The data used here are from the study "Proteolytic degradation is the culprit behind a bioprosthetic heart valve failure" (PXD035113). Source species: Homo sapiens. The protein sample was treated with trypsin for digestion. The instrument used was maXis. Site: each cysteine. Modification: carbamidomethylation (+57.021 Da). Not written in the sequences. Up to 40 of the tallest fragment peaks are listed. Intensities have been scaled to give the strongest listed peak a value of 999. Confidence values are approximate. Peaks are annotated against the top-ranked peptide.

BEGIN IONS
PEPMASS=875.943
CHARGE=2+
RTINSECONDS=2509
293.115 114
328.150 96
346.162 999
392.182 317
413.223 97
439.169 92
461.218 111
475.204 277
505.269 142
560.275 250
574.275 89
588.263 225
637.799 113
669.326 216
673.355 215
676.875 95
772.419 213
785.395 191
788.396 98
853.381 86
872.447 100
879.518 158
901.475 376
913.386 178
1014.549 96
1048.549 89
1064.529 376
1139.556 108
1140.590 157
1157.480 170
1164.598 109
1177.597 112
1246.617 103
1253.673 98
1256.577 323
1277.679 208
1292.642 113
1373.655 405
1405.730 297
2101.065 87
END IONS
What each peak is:
  346.162 y3+ +PTE
  475.204 y4+ +E
  574.275 y5+ +V
  1246.617 y11+
  293.115 b2+ +EY
  392.182 b3+ +V
  505.269 b4+ +L
  1064.529 b9+
  1177.597 b10+ +I
  1405.730 b12+ +VE
  328.150 y3-H2O+
  560.275 internal PSFEV
  673.355 internal PSFEVI
Likeliest peptide: EYVLPSFEVIVEPTE (prob. 99%)
PTMs: none | Matched intensity: 44% | Bonds covered: 7 of 14 | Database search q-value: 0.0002 | Protein: Complement C3 (C3, P01024) | Residues: 226-240 | Taxon: Homo sapiens | Precursor neutral mass: 1749.871 Da | Residues whose order the peaks leave open: E1-Y2, P5-V9, P13-E15